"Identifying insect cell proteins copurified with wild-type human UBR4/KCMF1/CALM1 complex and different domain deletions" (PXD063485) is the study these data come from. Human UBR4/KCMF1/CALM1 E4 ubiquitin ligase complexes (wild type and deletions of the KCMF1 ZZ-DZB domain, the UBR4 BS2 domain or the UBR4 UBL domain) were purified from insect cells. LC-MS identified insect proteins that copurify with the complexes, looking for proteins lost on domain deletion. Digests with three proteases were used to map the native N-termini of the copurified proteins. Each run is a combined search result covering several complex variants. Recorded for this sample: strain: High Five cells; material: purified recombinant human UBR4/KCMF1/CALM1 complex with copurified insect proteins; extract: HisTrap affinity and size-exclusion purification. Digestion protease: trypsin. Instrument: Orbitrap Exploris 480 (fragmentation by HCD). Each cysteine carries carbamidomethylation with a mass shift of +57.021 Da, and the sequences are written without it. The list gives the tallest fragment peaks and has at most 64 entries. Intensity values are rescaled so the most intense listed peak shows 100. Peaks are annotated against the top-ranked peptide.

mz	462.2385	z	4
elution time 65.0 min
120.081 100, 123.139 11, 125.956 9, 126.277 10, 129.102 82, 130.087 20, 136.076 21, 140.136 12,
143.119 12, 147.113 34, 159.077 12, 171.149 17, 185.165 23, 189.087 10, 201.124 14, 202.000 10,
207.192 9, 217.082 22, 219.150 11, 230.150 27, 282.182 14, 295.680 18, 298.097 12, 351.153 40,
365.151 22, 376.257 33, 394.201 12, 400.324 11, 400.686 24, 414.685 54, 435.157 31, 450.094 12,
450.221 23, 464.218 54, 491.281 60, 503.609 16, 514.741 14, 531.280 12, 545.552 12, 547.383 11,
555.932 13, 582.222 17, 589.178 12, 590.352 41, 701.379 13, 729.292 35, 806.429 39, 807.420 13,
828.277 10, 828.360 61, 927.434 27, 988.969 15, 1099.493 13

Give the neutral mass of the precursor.
(m/z − 1.00728) × 4 = 1844.925 Da.

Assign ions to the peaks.
120.081 immonium F; 129.102 y1-H2O; 828.360 b6; 491.281 y4; 414.685 b6²⁺; 464.218 b7²⁺; 590.352 y5; 806.429 y7; 729.292 b5; 147.113 y1; 376.257 y3; 435.157 b3; 927.434 b7; 230.150 internal TK; 365.151 b5²⁺; 217.082 internal SE; 130.087 y1-NH3; 295.680 y5²⁺; 582.222 b4; 201.124 internal LS; 701.379 y6-H2O; 298.097 b2; 189.087 internal SE-CO

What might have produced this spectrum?
1. CHHFFVVLSEVDTKK - 0.99

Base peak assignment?
The signal at m/z 120.081 corresponds to immonium F, namely the immonium ion of phenylalanine.